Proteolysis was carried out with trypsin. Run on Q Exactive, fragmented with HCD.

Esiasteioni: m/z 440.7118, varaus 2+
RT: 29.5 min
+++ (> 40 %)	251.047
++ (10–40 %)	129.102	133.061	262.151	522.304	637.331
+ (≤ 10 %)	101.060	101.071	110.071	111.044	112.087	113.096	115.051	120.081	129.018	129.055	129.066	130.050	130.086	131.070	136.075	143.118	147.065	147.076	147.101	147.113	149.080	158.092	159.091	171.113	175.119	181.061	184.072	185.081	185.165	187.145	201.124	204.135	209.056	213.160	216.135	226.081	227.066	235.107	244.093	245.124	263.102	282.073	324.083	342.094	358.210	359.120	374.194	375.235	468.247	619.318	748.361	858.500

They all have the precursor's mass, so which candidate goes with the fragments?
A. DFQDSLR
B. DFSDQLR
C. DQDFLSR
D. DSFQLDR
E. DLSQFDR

Choice C (DQDFLSR). b and y ions matched: 3 for A, 2 for B, 7 for C, 1 for D and 1 for E.

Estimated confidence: 98%
Peak labels:
637.331 → y5+
262.151 → y2+
522.304 → y4+
120.081 → imm F
375.235 → y3+
175.119 → y1+
227.066 → b2-NH3+
244.093 → b2+
748.361 → y6-NH3+
245.124 → y2-NH3+
226.081 → b2-H2O+
158.092 → y1-NH3+
359.120 → b3+
374.194 → y6-H2O++
342.094 → b3-NH3+
358.210 → y3-NH3+
619.318 → y5-H2O+
101.071 → imm Q
112.087 → imm R-NH3